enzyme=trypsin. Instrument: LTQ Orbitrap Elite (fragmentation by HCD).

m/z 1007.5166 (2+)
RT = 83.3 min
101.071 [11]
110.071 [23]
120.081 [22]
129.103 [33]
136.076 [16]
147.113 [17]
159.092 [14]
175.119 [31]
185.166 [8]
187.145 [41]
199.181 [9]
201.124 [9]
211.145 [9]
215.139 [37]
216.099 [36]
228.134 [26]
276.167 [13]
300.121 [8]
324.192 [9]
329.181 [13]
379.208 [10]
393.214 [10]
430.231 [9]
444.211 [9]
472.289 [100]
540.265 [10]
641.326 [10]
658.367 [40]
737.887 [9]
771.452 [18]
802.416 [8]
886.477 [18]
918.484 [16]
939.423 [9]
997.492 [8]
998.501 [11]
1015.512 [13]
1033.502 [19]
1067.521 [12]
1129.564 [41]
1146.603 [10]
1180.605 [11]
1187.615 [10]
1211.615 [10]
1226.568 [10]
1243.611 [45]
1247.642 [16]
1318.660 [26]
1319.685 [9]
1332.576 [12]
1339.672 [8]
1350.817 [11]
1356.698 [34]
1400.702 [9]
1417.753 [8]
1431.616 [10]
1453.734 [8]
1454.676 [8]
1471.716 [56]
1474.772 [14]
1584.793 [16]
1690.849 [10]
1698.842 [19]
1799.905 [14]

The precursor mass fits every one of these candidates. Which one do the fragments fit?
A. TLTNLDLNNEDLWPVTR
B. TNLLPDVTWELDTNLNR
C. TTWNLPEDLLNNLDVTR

TLTNLDLNNEDLWPVTR, choice A.

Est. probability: 99%
Peak assignments: 159.092 (imm. W) | 175.119 (y_1) | 187.145 (a_2) | 201.124 (int VT) | 215.139 (b_2) | 216.099 (int TN) | 228.134 (int NL) | 276.167 (y_2) | 329.181 (int LTN) | 430.231 (b_4) | 444.211 (int TNLD) | 472.289 (y_4) | 658.367 (y_5) | 771.452 (y_6) | 886.477 (y_7) | 998.501 (precursor-18^2) | 1015.512 (y_8) | 1129.564 (y_9) | 1226.568 (b_11-17) | 1243.611 (y_10) | 1339.672 (y_11-17) | 1356.698 (y_11) | 1454.676 (y_12-17) | 1471.716 (y_12) | 1584.793 (y_13) | 1698.842 (y_14) | 1799.905 (y_15)